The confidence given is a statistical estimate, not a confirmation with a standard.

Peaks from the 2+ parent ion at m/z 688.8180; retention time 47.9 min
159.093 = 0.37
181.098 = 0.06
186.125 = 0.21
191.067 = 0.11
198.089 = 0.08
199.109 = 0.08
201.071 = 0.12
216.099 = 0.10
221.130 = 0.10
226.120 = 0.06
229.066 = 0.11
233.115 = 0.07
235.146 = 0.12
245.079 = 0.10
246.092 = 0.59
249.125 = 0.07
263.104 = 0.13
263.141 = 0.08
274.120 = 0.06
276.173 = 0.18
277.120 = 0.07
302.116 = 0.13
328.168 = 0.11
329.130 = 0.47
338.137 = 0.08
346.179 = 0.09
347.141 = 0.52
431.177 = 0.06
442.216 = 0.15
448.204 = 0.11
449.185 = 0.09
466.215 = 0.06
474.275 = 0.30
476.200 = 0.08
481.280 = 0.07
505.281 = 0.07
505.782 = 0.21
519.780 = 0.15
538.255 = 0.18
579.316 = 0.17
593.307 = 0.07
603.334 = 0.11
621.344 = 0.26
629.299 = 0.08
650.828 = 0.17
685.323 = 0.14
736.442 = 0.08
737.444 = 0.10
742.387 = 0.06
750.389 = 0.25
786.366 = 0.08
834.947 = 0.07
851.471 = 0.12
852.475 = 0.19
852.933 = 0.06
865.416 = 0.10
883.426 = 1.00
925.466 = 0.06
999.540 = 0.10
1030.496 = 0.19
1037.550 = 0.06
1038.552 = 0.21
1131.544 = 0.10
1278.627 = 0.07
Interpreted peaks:
- b2-NH3+, 229.066
- y2-H2O+, 245.079
- b2+, 246.092
- internal TFP-H2O, 328.168
- b3-H2O+, 329.130
- internal TFP, 346.179
- b3+, 347.141
- y7++, 442.216
- internal PTFK, 474.275
- b4-H2O+, 476.200
- y4+, 538.255
- internal PTFKF, 621.344
- y5+, 685.323
- internal PTFKFE, 750.389
- y6+, 786.366
- y7-H2O+, 865.416
- y7+, 883.426
- y8+, 1030.496
- y9+, 1131.544
Assignment: MNTFPTFKFED
Confidence in the match: 99%
Calculated mass: 1375.6118 Da; Precursor mass error: +7.0 ppm; Share of listed intensity explained: 50%; Bonds covered: 6 of 10; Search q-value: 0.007; Protein's organism: Homo sapiens

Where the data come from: Derived from Homo sapiens. Experimental condition: strain: Karpas-1106P; material: cells (cell line); health: primary mediastinal large B-cell lymphoma; extract: HLA class-I bound peptides (W6/32 immunopurification). Measurement was carried out with no protease digestion. How were the spectra acquired? On Q Exactive, using HCD.